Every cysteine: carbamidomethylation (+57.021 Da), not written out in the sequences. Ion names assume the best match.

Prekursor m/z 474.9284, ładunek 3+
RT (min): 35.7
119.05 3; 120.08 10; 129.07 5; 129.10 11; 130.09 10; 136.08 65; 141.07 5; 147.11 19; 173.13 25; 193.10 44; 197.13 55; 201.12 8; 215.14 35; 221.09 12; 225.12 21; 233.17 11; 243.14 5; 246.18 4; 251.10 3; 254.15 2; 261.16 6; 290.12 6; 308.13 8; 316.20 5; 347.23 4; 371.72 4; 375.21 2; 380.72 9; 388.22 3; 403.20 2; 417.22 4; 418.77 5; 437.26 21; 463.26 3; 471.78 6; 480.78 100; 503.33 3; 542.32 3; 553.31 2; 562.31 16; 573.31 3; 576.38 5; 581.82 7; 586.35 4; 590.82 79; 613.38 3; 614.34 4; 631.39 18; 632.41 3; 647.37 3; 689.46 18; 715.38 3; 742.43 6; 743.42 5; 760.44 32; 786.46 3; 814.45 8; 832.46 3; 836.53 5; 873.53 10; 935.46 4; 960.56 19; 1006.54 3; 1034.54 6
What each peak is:
147.11	y1
246.18	y2
347.23	y3
503.33	y4
631.39	y5
316.20	y5++
760.44	y6
380.72	y6++
873.53	y7
437.26	y7++
960.56	y8
480.78	y8++
562.31	y9++
590.82	y10++
647.37	y11++
243.14	b2
129.10	y1-H2O
130.09	y1-NH3
613.38	y5-H2O
742.43	y6-H2O
371.72	y6-H2O++
471.78	y8-H2O++
553.31	y9-H2O++
581.82	y10-H2O++
225.12	b2-H2O
215.14	a2
173.13	internal SL-CO
193.10	internal GY-CO
201.12	internal SL
221.09	internal GY
251.10	internal YS
290.12	internal GYS-H2O
308.13	internal GYS
136.08	Imm-Y
Top hit: ELGYSLEQRTVK
Reliability: 0.99
Also possible: none found
Formula: C62H103N17O21; Precursor error: +8.4 ppm; Share of listed intensity explained: 76%; From protein: Histone PARylation factor 1 (HPF1, Q9NWY4); Position in protein: 198-209; Taxon: Homo sapiens; Precursor neutral mass: 1421.763 Da; Residues the ladder does not order: none

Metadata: The material is from Homo sapiens. The digesting enzyme was trypsin. The fragmentation method was HCD.